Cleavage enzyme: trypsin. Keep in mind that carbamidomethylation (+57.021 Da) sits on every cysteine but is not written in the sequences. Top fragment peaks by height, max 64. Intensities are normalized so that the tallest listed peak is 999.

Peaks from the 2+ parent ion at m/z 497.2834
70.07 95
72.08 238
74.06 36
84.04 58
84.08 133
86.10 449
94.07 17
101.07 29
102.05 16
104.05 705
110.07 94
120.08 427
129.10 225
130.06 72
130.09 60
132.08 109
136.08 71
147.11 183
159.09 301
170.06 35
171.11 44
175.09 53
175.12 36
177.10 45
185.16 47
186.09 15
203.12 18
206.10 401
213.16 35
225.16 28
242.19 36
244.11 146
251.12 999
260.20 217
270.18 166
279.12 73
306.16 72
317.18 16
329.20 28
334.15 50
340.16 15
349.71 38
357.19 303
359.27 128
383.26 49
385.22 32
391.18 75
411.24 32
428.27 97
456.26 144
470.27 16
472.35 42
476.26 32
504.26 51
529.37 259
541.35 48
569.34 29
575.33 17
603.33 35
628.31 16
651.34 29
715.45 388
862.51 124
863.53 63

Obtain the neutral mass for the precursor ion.
The calculation (m/z − 1.00728) × 2 returns 992.552 Da.

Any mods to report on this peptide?
No, there is none to report.

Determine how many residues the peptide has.
It has 8 residues.

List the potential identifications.
MFWGLVLK
Confidence: 99%

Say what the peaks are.
imm. V 72.08 | imm. K-17 84.08 | imm. L/I 86.10 | imm. M 104.05 | imm. F 120.08 | y1-18 129.10 | y1-17 130.09 | y1 147.11 | imm. W 159.09 | internal GL 171.11 | internal LV-28 185.16 | internal LV 213.16 | y2-18 242.19 | internal WG 244.11 | a2 251.12 | y2 260.20 | internal GLV 270.18 | b2 279.12 | internal FW-28 306.16 | internal FW 334.15 | y6-17^2 349.71 | internal WGL 357.19 | y3 359.27 | internal GLVL 383.26 | internal FWG 391.18 | internal WGLV 456.26 | y4 472.35 | internal FWGL 504.26 | y5 529.37 | y6 715.45 | y7 862.51

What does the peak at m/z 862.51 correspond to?
Identity of m/z 862.51: y7 - the last 7 residues (FWGLVLK), charge 1+.

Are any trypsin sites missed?
None present.

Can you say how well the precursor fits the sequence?
m/z (calc) = 497.2831; error = +0.5 ppm.

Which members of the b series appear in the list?
b2.